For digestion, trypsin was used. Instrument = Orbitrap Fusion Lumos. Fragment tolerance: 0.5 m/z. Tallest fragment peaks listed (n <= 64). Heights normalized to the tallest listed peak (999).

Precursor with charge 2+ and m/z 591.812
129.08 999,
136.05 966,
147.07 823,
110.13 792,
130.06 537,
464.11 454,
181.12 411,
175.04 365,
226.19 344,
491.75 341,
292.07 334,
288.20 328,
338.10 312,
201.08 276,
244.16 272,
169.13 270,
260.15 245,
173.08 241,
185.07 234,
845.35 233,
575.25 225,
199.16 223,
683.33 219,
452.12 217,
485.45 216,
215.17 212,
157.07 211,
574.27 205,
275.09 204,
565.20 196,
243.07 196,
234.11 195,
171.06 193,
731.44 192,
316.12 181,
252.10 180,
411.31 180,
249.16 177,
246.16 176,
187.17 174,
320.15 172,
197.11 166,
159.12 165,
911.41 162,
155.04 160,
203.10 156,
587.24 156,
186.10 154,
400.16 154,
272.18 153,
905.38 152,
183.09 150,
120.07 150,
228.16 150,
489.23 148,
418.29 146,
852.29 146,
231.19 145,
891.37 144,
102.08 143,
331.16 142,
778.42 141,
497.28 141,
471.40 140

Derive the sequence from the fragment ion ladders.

The precursor sits at m/z 591.812 with charge 2+, so the neutral mass is 1181.609 Da.

y series, read from the C-terminus, starting from water plus a proton (19.018):
y1 147.07: +128.05 = K/Q
y2 260.15: +113.08 = L/I
y3 331.16: +71.01 = A
y4 418.29: +87.13 = S
y5 489.23: +70.94 = A
y7 731.44: +242.21 = maybe E + L/I, or K/Q + N; order not shown
y8 845.35: +113.91 = N
Last y ion to whole peptide (MH+): 337.27 = a gap, not read here

b series read N-terminus first; origin at a proton (1.007):
b2 201.08: +200.07 = maybe A + E, or L/I + S, or T + V; order not shown
b3 338.10: +137.02 = H
b4 452.12: +114.02 = N
b5 565.20: +113.08 = L/I
b(n) 852.29: +287.09 = maybe M + R, or T + W; order not shown
Going from the last b ion to the whole peptide (MH+ minus water): 312.32 = maybe R + R

Given the precursor mass, the b ion at 565.20 and the y ion at 489.23 break bonds that are 129.19 apart: E

These steps get as far as (200.07 Da)HNLEASAL(K/Q), leaving the gaps open. Read L as L or I.

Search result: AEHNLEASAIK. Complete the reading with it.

200.07 = AE (calculated 200.080)
Calculated mass 1181.604 Da; observed 1181.609 Da.

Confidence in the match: almost certain, 99%
Fragment assignments:
  110.13 immonium H
  129.08 y1-H2O
  147.07 y1
  173.08 a2
  183.09 b2-H2O
  201.08 b2
  260.15 y2
  320.15 b3-H2O
  331.16 y3
  338.10 b3
  400.16 y4-H2O
  418.29 y4
  452.12 b4
  489.23 y5
  491.75 y9++
  565.20 b5
  731.44 y7
  845.35 y8
  852.29 b8
  905.38 b9-H2O